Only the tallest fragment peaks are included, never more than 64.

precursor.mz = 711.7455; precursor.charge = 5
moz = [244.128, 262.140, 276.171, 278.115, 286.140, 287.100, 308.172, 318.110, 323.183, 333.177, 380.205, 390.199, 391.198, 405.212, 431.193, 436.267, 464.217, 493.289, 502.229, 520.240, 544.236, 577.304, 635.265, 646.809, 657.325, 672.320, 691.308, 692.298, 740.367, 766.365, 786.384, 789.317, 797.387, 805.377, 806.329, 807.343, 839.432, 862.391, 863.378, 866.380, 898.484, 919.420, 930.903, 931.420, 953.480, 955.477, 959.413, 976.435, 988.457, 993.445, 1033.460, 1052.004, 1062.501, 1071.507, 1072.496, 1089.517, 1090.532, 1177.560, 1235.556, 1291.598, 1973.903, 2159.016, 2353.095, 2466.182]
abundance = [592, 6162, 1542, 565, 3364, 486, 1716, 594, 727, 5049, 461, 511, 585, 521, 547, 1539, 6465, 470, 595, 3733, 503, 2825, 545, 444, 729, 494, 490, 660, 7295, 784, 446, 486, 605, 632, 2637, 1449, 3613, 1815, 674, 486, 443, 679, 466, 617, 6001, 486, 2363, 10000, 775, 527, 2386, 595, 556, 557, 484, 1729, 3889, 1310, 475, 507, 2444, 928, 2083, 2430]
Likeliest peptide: GIDFKEDGNILGH[Carbamidomethyl]KLEYNYNSHNVYIMADK
How sure: 0.50
Also possible: GIDFKEDGNILGHK[Carbamidomethyl]LEYNYNSHNVYIMADK 0.35
The site of the modification is ambiguous.
Observed mass: 3553.691 Da
Peak labels (best match):
976.435: b9
740.367: y6
464.217: y4
262.140: y2
953.480: y8
333.177: y3
1090.532: y9
520.240: DFKE internal
839.432: y7
286.140: b3
577.304: y5
1973.903: y16
2466.182: y20
959.413: b9-NH3
2353.095: y19
862.391: b8
1089.517: b10
276.171: FK internal
436.267: H[Carbamidomethyl]KL internal
1177.560: y10
323.183: H[Carbamidomethyl]K internal
805.377: b7
318.110: MAD internal
244.128: y2-H2O
391.198: DFK internal
278.115: YN internal
1071.507: b10-H2O
431.193: IMAD internal
405.212: FKE internal
1291.598: y11
287.100: DGN internal
1072.496: b10-NH3
493.289: LGH[Carbamidomethyl]K internal
930.903: y15²⁺
380.205: GH[Carbamidomethyl]K internal

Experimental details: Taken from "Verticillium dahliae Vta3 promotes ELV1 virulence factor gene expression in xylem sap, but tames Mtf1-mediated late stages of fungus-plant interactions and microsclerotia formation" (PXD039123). The sample derives from Verticillium dahliae JR2. Sample details: strain: JR2; material: mycelium; medium: potato dextrose medium; time: 5 days growth; extract: GFP-Trap pull-down eluate. The peptides result from digestion with trypsin. Instrument for these spectra: Q Exactive HF. The peak lists were processed by MaxQuant, which moves fragments of known charge to their 1+ m/z.